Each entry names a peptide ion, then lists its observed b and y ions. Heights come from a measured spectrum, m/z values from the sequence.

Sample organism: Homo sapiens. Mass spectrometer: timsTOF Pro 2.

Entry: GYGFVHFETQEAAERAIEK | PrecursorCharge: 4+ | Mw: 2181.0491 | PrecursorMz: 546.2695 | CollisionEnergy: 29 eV
mass height assignment
221.092 54 b2
276.155 62 y2
389.239 51 y3
508.772 70 y9²⁺
623.325 24 y11²⁺
648.288 85 b11²⁺
661.309 32 b6
687.847 15 y12²⁺
745.420 51 y6
761.381 57 y13²⁺
808.378 57 b7
816.457 59 y7
829.910 100 y14²⁺
861.897 56 b15²⁺
879.444 41 y15²⁺
887.495 47 y8
1016.537 37 y9
1038.468 33 b9
1144.596 5 y10
1245.643 42 y11

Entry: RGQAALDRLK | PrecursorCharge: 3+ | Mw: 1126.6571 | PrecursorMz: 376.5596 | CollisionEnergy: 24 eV
mass height assignment
322.708 17 y5²⁺
342.188 39 b3
358.227 11 y6²⁺
413.226 100 b4
416.298 15 y3
434.741 14 b8²⁺
484.263 30 b5
486.285 9 y9²⁺
491.283 9 b9²⁺
531.325 71 y4
597.347 6 b6
644.409 72 y5
712.374 19 b7
715.446 52 y6
786.483 7 y7
914.542 3 y8

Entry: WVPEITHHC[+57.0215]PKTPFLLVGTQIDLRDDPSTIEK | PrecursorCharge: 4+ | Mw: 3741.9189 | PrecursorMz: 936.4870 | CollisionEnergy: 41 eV
mass height assignment
286.155 53 b2
383.208 61 b3
587.309 63 y10²⁺
625.334 7 b5
674.372 76 y6
743.867 28 b12²⁺
844.429 64 y15²⁺
865.927 100 b14²⁺
893.963 63 y16²⁺
950.505 46 y17²⁺
1000.500 38 b8
1060.527 24 y9
1129.107 50 y20²⁺
1160.531 18 b9
1171.609 47 b20²⁺
1173.611 5 y10
1179.631 53 y21²⁺
1292.205 25 y23²⁺
1372.220 74 y24²⁺
1440.750 27 y25²⁺

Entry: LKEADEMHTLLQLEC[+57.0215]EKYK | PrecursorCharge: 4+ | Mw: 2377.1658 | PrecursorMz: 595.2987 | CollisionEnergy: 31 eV
mass height assignment
242.186 43 b2
310.176 71 y2
364.176 86 y5²⁺
371.229 32 b3
428.697 72 y6²⁺
485.239 66 y7²⁺
528.245 27 b9²⁺
549.268 73 y8²⁺
557.293 57 b5
567.314 51 y4
584.787 57 b10²⁺
605.810 76 y9²⁺
641.329 67 b11²⁺
686.336 32 b6
705.358 100 b12²⁺
712.876 47 y11²⁺
727.344 97 y5
781.406 42 y12²⁺
817.376 41 b7
826.422 44 b14²⁺
856.387 52 y6
911.447 32 y14²⁺
968.961 49 y15²⁺
969.471 48 y7
1035.006 41 b17²⁺
1097.530 30 y8
1210.614 28 y9
1281.651 19 b11
1323.698 35 y10

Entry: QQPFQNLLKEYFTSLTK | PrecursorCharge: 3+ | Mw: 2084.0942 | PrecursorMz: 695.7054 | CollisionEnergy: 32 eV
mass height assignment
257.124 5 b2
354.177 31 b3
549.309 33 b9²⁺
695.362 61 b11²⁺
696.393 44 y6
728.906 66 y12²⁺
743.347 32 b6
792.935 94 y13²⁺
859.456 27 y7
866.469 6 y14²⁺
914.996 100 y15²⁺
988.499 29 y8
1456.805 22 y12

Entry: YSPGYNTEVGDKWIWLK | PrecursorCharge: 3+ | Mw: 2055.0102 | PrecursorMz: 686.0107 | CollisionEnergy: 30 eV
mass height assignment
251.103 25 b2
405.177 13 b4
437.271 11 y6²⁺
446.276 8 y3
559.360 15 y4
568.240 18 b5
744.896 11 y12²⁺
745.440 13 y5
826.428 18 y13²⁺
854.938 18 y14²⁺
903.465 100 y15²⁺
946.981 17 y16²⁺
1045.583 17 y8

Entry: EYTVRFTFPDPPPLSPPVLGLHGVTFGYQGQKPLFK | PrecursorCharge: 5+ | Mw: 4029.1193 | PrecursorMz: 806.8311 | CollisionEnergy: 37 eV
mass height assignment
394.161 46 b3
407.265 48 y3
409.250 77 y7²⁺
504.318 15 y4
554.811 83 y9²⁺
583.322 10 y10²⁺
632.413 78 y5
649.330 60 b5
677.327 89 b11²⁺
707.380 81 y12²⁺
725.854 81 b12²⁺
760.472 19 y6
774.380 56 b13²⁺
785.425 65 y14²⁺
817.493 44 y7
853.954 15 y15²⁺
897.446 49 b7
939.007 73 y17²⁺
945.552 61 y8
995.549 100 y18²⁺
1021.025 50 b18²⁺
1044.515 53 b8
1045.083 41 y19²⁺
1077.567 33 b19²⁺
1093.610 32 y20²⁺
1142.136 73 y21²⁺
1165.636 27 y10
1185.652 75 y22²⁺
1242.194 31 y23²⁺
1256.595 40 b10
1353.647 35 b11